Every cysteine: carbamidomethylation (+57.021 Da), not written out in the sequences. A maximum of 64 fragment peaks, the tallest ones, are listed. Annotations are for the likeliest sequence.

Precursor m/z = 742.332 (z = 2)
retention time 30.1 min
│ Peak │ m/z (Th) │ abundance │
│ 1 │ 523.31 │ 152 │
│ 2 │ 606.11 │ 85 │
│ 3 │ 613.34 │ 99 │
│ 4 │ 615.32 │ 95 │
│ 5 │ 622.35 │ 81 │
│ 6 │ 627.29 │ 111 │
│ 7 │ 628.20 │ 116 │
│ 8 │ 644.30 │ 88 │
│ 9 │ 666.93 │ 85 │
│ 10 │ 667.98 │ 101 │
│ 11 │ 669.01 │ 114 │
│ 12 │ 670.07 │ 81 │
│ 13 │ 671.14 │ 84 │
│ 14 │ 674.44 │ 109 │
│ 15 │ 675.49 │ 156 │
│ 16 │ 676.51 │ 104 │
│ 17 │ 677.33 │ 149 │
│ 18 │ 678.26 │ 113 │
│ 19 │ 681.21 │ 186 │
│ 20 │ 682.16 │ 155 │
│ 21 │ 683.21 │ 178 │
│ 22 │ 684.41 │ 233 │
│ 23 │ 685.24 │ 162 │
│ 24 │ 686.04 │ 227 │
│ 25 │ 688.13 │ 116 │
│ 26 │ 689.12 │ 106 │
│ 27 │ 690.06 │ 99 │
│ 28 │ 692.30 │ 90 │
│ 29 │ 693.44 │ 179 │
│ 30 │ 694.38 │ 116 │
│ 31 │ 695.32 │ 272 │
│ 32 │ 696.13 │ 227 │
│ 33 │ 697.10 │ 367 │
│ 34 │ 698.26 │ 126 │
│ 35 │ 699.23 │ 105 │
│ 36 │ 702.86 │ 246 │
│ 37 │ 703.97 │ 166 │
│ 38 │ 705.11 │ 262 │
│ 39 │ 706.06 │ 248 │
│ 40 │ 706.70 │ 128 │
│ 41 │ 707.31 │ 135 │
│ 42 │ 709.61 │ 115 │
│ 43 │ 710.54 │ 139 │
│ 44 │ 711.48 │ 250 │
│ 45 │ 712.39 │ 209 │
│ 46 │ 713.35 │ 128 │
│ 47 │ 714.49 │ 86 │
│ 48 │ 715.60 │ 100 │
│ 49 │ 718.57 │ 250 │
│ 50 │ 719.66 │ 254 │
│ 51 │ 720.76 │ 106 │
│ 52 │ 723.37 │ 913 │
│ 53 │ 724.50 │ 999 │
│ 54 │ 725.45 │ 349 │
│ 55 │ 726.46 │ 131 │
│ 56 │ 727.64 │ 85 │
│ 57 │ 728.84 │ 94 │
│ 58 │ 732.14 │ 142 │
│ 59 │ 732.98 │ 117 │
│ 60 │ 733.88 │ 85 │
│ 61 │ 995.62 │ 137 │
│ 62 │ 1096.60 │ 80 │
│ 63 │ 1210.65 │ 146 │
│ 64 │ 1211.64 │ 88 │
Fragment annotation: none
Possible sequences: no reliable match
Neutral mass: 1482.649 Da

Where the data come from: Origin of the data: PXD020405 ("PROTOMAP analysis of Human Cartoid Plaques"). Origin (species): Homo sapiens. Digestion protease: trypsin. Peptides were fragmented with CID. MS2 resolution: low (0.5 m/z tolerance).